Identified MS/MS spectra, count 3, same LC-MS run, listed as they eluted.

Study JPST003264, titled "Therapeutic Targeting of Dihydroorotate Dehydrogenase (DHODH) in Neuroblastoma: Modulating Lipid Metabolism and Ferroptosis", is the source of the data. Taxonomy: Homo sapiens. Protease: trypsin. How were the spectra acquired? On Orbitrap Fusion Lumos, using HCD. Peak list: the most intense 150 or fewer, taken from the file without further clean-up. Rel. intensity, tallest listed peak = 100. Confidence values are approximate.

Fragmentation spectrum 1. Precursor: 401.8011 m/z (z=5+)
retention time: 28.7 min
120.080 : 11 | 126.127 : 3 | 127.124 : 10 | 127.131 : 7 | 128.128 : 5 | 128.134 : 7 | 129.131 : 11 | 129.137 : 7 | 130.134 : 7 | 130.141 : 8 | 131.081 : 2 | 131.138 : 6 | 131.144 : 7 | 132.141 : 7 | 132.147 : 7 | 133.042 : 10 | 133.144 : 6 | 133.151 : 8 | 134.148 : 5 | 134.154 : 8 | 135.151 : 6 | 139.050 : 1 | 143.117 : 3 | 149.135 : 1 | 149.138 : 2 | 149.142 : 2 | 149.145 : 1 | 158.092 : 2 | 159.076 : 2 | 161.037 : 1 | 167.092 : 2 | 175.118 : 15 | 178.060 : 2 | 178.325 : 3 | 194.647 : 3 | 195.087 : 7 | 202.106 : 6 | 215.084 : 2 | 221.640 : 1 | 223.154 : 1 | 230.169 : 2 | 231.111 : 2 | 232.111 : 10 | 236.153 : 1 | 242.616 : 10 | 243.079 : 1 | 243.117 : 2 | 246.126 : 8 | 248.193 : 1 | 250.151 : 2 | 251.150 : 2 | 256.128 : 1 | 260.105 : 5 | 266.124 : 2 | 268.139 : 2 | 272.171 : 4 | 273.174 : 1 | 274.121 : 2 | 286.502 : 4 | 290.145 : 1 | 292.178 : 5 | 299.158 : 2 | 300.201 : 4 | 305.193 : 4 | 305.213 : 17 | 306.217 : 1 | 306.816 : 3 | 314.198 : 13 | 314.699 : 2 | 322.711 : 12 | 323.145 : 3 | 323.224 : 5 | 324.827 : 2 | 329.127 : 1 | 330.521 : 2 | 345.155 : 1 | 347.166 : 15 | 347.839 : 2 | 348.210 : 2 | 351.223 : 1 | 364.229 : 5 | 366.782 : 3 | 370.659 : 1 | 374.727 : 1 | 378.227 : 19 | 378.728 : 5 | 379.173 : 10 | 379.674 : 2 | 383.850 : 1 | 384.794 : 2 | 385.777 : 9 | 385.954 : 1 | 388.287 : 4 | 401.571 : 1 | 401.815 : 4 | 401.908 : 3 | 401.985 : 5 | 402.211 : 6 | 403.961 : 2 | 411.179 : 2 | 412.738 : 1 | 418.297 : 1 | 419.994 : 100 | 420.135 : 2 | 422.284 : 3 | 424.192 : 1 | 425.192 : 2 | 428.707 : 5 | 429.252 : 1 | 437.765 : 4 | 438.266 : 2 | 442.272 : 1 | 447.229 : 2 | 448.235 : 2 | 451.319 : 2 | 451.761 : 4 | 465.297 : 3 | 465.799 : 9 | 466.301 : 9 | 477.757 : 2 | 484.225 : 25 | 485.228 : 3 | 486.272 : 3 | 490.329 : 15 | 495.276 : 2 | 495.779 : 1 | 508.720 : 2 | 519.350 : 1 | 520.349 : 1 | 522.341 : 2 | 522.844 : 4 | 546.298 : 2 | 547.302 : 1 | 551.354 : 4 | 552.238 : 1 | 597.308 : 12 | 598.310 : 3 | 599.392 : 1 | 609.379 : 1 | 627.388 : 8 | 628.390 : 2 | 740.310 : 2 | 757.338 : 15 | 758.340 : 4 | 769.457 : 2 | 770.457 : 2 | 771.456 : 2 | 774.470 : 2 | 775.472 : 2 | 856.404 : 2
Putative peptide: K(+304.21)GHQFSC(+57.02)VC(+57.02)LHGDR (prob. 95%)
Source protein: ATP-dependent RNA helicase DDX1 (DDX1, Q92499) | Protein positions: 536-549 | Residues the ladder does not order: K1-G2
Assignments: 120.08 immonium F; 126.13 tag reporter; 127.12 tag reporter; 127.13 tag reporter; 128.13 tag reporter; 128.13 tag reporter; 129.13 tag reporter; 129.14 tag reporter; 130.13 tag reporter; 130.14 tag reporter; 131.14 tag reporter; 131.14 tag reporter; 132.14 tag reporter; 132.15 tag reporter; 133.04 immonium C(cam); 133.14 tag reporter; 133.15 tag reporter; 134.15 tag reporter; 134.15 tag reporter; 135.15 tag reporter; 158.09 y1-NH3; 175.12 y1; 242.62 y4^2+; 243.12 y4^2+ isotope; 290.15 y2; 299.16 y5^2+; 305.19 b3-H2O^2+; 305.21 whole tag; 306.22 whole tag isotope; 314.20 b3^2+; 314.70 b3^2+ isotope; 323.15 int(GHQ); 330.52 b6^3+; 347.17 y3; 370.66 y6-NH3^2+; 378.23 b4^2+; 378.73 b4^2+ isotope; 379.17 y6^2+; 379.67 y6^2+ isotope; 411.18 int(C(+57.02)LH); 420.14 int(C(+57.02)VC(+57.02)); 428.71 y7^2+; 451.76 b5^2+; 484.23 y4; 485.23 y4 isotope; 486.27 b6-H2O^2+; 490.33 b2; 495.28 b6^2+; 495.78 b6^2+ isotope; 508.72 y8^2+; 552.24 y9^2+; 597.31 y5; 598.31 y5 isotope; 599.39 a3; 609.38 b3-H2O; 627.39 b3; 628.39 b3 isotope; 740.31 y6-NH3; 757.34 y6; 758.34 y6 isotope; 856.40 y7

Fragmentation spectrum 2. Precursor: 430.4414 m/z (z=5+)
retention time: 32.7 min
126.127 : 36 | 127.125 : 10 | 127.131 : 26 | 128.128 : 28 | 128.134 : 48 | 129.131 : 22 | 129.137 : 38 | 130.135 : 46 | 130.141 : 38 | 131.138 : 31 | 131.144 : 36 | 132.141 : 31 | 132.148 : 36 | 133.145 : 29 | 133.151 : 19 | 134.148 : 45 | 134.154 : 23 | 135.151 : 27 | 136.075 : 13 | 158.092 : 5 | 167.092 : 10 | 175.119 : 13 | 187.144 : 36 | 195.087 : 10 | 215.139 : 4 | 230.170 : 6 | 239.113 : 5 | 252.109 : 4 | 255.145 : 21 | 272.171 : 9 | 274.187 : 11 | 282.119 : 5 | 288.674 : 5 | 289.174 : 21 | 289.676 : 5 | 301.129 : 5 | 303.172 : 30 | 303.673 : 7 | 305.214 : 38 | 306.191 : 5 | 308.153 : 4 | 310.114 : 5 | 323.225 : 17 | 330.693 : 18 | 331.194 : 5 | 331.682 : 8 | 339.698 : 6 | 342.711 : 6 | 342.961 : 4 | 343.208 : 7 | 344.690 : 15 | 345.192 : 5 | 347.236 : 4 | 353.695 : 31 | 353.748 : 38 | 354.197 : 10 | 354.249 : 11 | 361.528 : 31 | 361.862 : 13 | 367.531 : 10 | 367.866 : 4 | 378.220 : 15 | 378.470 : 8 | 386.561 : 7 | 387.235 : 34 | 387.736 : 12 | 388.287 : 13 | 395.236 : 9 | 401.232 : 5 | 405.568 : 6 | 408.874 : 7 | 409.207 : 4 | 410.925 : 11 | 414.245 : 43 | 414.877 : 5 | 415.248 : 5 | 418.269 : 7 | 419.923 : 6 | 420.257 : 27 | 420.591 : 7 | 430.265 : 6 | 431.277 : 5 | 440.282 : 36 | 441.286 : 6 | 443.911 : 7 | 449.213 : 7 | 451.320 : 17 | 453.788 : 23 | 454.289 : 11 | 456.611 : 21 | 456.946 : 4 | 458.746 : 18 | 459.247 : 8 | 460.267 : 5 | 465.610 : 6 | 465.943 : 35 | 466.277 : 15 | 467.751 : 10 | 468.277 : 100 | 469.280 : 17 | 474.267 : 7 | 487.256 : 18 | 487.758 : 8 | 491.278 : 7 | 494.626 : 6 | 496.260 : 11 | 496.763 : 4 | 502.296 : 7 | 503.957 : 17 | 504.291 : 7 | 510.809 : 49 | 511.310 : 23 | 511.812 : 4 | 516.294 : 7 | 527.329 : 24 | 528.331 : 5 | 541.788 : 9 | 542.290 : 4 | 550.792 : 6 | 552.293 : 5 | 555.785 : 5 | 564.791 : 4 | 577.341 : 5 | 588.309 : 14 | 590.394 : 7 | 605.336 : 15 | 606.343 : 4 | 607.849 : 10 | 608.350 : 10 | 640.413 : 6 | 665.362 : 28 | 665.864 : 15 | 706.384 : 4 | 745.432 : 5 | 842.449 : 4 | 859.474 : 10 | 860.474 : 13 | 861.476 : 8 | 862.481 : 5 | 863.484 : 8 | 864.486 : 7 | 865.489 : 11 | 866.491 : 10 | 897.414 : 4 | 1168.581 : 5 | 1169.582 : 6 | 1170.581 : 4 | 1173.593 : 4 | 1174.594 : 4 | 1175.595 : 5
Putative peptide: (+304.21)-YHTIN(+0.98)GHNAEVRK(+304.21) (prob. 99%)
Source protein: Heterogeneous nuclear ribonucleoproteins A2/B1 (HNRNPA2B1, P22626) | Protein positions: 174-186 | Residues the ladder does not order: V11-R12
Assignments: 126.13 tag reporter; 127.13 tag reporter; 127.13 tag reporter; 128.13 tag reporter; 128.13 tag reporter; 129.13 tag reporter; 129.14 tag reporter; 130.14 tag reporter; 130.14 tag reporter; 131.14 tag reporter; 131.14 tag reporter; 132.14 tag reporter; 132.15 tag reporter; 133.15 tag reporter; 133.15 tag reporter; 134.15 tag reporter; 134.15 tag reporter; 135.15 tag reporter; 136.08 immonium Y; 167.09 int(GH-CO); 187.14 int(TI-CO); 195.09 int(GH); 215.14 int(TI); 239.11 int(HT); 252.11 int(HN); 303.17 b2^2+; 303.67 b2^2+ isotope; 305.21 whole tag; 310.11 int(N(+0.98)GH); 344.69 b3-H2O^2+; 345.19 b3-H2O^2+ isotope; 353.70 b3^2+; 353.75 y3^2+; 354.20 b3^2+ isotope; 354.25 y3^2+ isotope; 386.56 y7^3+; 401.23 b4-H2O^2+; 405.57 y8^3+; 414.88 b8^3+; 418.27 y4^2+; 440.28 a1; 441.29 a1 isotope; 443.91 y9^3+; 451.32 y1; 453.79 y5^2+; 454.29 y5^2+ isotope; 458.75 b5-H2O^2+; 459.25 b5-H2O^2+ isotope; 467.75 b5^2+; 468.28 b1; 469.28 b1 isotope; 487.26 b6-H2O^2+; 487.76 b6-H2O^2+ isotope; 496.26 b6^2+; 496.76 b6^2+ isotope; 502.30 y6-NH3^2+; 510.81 y6^2+; 511.31 y6^2+ isotope; 511.81 y6^2+ 2nd isotope; 555.79 b7-H2O^2+; 564.79 b7^2+; 577.34 a2; 590.39 y2-NH3; 605.34 b2; 606.34 b2 isotope; 607.85 y8^2+; 608.35 y8^2+ isotope; 665.36 y9^2+; 665.86 y9^2+ isotope; 706.38 b3

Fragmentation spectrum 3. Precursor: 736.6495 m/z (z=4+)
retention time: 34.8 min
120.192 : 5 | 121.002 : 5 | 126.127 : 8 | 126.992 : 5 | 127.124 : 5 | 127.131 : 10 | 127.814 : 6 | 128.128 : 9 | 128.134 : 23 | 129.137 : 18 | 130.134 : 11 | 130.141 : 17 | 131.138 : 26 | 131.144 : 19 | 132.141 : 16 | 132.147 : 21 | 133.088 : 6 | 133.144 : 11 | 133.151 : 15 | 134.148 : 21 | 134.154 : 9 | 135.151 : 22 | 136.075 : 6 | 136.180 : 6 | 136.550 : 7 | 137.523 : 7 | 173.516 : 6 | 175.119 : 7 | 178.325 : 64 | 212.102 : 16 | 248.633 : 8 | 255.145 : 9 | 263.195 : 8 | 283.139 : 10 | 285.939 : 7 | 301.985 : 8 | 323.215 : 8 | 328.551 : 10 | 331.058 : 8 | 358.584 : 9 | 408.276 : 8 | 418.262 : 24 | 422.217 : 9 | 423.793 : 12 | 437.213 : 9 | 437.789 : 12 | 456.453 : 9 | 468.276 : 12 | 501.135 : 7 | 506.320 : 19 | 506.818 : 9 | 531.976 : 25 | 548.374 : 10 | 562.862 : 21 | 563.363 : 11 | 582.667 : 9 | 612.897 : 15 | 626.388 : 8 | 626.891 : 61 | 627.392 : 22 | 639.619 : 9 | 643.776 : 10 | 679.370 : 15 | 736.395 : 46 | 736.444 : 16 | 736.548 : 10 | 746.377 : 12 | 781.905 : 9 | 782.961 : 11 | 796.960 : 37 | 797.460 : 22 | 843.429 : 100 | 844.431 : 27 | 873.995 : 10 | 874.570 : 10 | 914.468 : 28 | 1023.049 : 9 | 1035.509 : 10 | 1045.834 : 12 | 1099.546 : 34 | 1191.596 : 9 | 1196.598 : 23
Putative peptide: (+304.21)-K(+304.21)HHLQPENPGPGGAAPSLEQNR via the M+1 peak (prob. 99%)
Source protein: Ribosomal RNA processing protein 1 homolog B (RRP1B, Q14684) | Protein positions: 406-427 | Residues the ladder does not order: K1-H2, P6-N8, P9-G10, G12-A14, S17-N21
Assignments: 126.13 tag reporter; 127.12 tag reporter; 127.13 tag reporter; 128.13 tag reporter; 128.13 tag reporter; 129.14 tag reporter; 130.13 tag reporter; 130.14 tag reporter; 131.14 tag reporter; 131.14 tag reporter; 132.14 tag reporter; 132.15 tag reporter; 133.14 tag reporter; 133.15 tag reporter; 134.15 tag reporter; 134.15 tag reporter; 135.15 tag reporter; 175.12 y1; 212.10 int(NP); 283.14 int(PGGA); 418.26 b5^3+; 422.22 y7^2+; 437.21 int(PGPGGA); 437.79 b2^2+; 506.32 b3^2+; 506.82 b3^2+ isotope; 562.86 b4^2+; 563.36 b4^2+ isotope; 626.89 b5^2+; 627.39 b5^2+ isotope; 736.40 p^4+; 746.38 y6; 796.96 b8^2+; 797.46 b8^2+ isotope; 843.43 y7; 844.43 y7 isotope; 874.00 b10^2+; 874.57 b2; 914.47 y8; 1099.55 y11; 1196.60 y12